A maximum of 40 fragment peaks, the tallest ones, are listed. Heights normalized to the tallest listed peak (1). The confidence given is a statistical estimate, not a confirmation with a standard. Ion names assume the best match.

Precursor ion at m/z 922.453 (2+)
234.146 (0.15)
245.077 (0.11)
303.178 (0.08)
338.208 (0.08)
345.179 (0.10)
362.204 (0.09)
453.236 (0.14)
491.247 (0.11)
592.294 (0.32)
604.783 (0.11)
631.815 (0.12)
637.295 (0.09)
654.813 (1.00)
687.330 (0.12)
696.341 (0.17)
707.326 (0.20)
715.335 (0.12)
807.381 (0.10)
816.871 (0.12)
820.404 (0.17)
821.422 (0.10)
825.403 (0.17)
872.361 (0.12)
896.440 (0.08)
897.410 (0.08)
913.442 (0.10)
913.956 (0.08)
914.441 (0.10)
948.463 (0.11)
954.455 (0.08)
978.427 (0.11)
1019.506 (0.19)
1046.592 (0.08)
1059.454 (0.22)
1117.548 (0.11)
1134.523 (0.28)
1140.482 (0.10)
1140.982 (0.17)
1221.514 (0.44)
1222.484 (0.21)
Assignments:
y2+: 234.146
y3+: 362.204
y4+: 491.247
y5+: 592.294
y6+: 707.326
y7+: 820.404
y8+: 948.463
y9+: 1019.506
y10+: 1134.523
y11++: 631.815
y12++: 696.341
b3+: 338.208
b4+: 453.236
b7+: 825.403
b8+: 896.440
y3-NH3+: 345.179
y12-H2O++: 687.330
b7-H2O+: 807.381
p-H2O++: 913.442
internal DE: 245.077
Proposed sequence: [Gln->pyro-Glu]-QLLDEKDAQLDTEQSK (secure, 99%)
Modified residues: cyclisation to pyroglutamate on the N-terminus
Elemental formula: C77H126N20O32
Theoretical neutral mass: 1842.8847 Da
Bond coverage: 12 of 15
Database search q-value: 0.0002
Species: Galleria mellonella
Observed mass: 1842.891 Da

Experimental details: The biological material was derived from Galleria mellonella. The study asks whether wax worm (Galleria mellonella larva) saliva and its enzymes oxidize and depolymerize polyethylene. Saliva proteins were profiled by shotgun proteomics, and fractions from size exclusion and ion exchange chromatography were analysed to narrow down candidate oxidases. Conditions of this sample: material: saliva; time: larva; medium: beeswax. Enzyme used for proteolysis: trypsin. The spectra were recorded on Q Exactive HF.